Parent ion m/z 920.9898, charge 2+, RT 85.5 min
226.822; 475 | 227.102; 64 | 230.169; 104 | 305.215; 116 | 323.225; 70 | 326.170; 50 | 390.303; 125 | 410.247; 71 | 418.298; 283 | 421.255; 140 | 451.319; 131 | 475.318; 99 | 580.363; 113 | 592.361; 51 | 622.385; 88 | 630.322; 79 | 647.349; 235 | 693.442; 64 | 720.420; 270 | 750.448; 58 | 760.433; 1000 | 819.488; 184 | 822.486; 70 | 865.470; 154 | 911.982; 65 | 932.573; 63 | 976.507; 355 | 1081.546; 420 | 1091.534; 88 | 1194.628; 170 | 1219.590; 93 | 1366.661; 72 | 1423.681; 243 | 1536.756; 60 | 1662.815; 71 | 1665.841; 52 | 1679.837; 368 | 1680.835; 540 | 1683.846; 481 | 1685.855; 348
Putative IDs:
- [TMTpro]-LGFQDTDLPEVFR, firm
Modifications: a TMTpro tag on the N-terminus
Molecular formula: C78[13C]7H130N18[15N]2O25
Share of listed intensity explained: 53%
Cleavages seen: 8 of 12
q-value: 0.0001
Species: Bdellovibrio bacteriovorus
Measured neutral mass: 1839.965 Da
Order taken from the database: T6-D7, P9-E10, V11-R13
Marked peaks:
226.822; 475 ? | 227.102; 64 internal-PE | 230.169; 104 ? | 305.215; 116 whole tag | 323.225; 70 ? | 326.170; 50 internal-DLP | 390.303; 125 a1 | 410.247; 71 ? | 418.298; 283 b1 | 421.255; 140 y3 | 451.319; 131 ? | 475.318; 99 b2 | 580.363; 113 ? | 592.361; 51 ? | 622.385; 88 b3 | 630.322; 79 y5-NH3 | 647.349; 235 y5 | 693.442; 64 ? | 720.420; 270 ? | 750.448; 58 b4 | 760.433; 1000 y6 | 819.488; 184 ? | 822.486; 70 ? | 865.470; 154 b5 | 911.982; 65 parent-H2O++ | 932.573; 63 ? | 976.507; 355 y8 | 1081.546; 420 b7 | 1091.534; 88 y9 | 1194.628; 170 b8 | 1219.590; 93 y10 | 1366.661; 72 y11 | 1423.681; 243 y12 | 1536.756; 60 ? | 1662.815; 71 ? | 1665.841; 52 ? | 1679.837; 368 ? | 1680.835; 540 ? | 1683.846; 481 ? | 1685.855; 348 ?

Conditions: Biological source: Bdellovibrio bacteriovorus HD100. Recorded for this sample: strain: HD100 and K-12 MG1655; material: cell pellet; genotype: wild type; medium: Ca/HEPES buffer. Proteins were proteolysed with trypsin. Data were collected on Orbitrap Fusion Lumos.